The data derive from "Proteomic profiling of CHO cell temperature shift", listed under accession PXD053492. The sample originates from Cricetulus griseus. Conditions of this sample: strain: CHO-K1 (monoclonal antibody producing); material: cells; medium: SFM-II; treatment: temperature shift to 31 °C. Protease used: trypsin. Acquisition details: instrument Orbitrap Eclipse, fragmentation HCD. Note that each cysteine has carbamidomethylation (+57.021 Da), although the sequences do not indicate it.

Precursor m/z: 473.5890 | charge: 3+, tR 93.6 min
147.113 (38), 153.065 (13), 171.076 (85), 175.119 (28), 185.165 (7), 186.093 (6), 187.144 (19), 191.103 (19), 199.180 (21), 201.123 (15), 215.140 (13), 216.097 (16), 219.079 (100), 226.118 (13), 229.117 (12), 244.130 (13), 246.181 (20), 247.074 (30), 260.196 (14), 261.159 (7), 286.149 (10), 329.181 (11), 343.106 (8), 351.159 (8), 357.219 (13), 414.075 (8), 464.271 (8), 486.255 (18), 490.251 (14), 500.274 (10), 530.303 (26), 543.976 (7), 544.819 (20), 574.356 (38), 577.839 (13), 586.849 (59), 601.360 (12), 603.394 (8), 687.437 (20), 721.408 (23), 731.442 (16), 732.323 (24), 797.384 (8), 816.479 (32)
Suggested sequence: DMLDKEISQLVK
Probability: 0.99
Other candidates: nothing close
PTMs: none | Monoisotopic mass: 1417.7487 Da | Backbone bonds with an ion: 7 of 11 | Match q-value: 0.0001 | Order not shown by the fragments: D1-M2, D4-K5, S8-L10
Fragment matches:
147.113 38 y1
153.065 13 ?
171.076 85 ?
175.119 28 ?
185.165 7 ?
186.093 6 ?
187.144 19 ?
191.103 19 ?
199.180 21 ?
201.123 15 internal-IS
215.140 13 ?
216.097 16 internal-SQ
219.079 100 a2
226.118 13 ?
229.117 12 internal-LD
244.130 13 internal-DK
246.181 20 y2
247.074 30 b2
260.196 14 ?
261.159 7 ?
286.149 10 ?
329.181 11 internal-ISQ
343.106 8 ?
351.159 8 ?
357.219 13 ?
414.075 8 ?
464.271 8 y8-NH3++
486.255 18 internal-LDKE
490.251 14 ?
500.274 10 ?
530.303 26 y9++
543.976 7 ?
544.819 20 ?
574.356 38 y5
577.839 13 y10-H2O++
586.849 59 y10++
601.360 12 ?
603.394 8 ?
687.437 20 y6
721.408 23 ?
731.442 16 ?
732.323 24 b6
797.384 8 ?
816.479 32 y7